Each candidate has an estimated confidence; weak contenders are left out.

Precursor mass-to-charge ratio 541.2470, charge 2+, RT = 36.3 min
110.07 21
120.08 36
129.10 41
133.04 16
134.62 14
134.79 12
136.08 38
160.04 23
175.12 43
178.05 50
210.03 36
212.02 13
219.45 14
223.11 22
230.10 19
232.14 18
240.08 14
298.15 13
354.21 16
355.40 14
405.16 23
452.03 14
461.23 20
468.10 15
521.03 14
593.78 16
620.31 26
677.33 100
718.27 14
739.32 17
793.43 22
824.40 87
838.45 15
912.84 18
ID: C(cam)PFGPYQGR [99%]
PTMs: carbamidomethylation on C1
Molecular formula: C48H68N14O13S
Monoisotopic mass: 1080.4811 Da
Mass error: -1.5 ppm
Bond coverage: 6 of 8
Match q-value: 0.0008
From protein: lysophospholipase (PNPLA6, A0A0B8S029)
Position in protein: 430-438
Organism: Sus scrofa
Marked peaks:
m/z 120.08: immonium F
m/z 133.04: a1
m/z 136.08: immonium Y
m/z 175.12: y1
m/z 230.10: a2
m/z 232.14: y2
m/z 240.08: b2-H2O
m/z 405.16: b3
m/z 461.23: y8^2+
m/z 620.31: y5
m/z 677.33: y6
m/z 824.40: y7

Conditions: The sample was taken from Sus scrofa domesticus. Native AMPA receptor complexes were purified from pig cerebellar synaptosomes with a GluA4-selective nanobody and analysed by label-free semi-quantitative proteomics to define core subunit and auxiliary subunit (TARP) composition. Triplicate purifications compared digitonin solubilisation, solubilisation with LMNG, and digitonin solubilisation after immunodepletion of GluA2. Synaptosomes were solubilised in digitonin or LMNG, with optional anti-GluA2 pre-depletion, then GluA4 complexes were purified by nanobody. Eluates were reduced, alkylated and trypsin-digested, then desalted on stage tips. Nano-LC C18 Q Exactive Plus DDA top15; MaxQuant LFQ/iBAQ. Sample details: material: cerebellar synaptosome AMPA receptor complexes; treatment: GluA4 nanobody (Nb74) pull-down. Protease: trypsin. The mass spectrometer used was Q Exactive Plus, with HCD as the fragmentation method.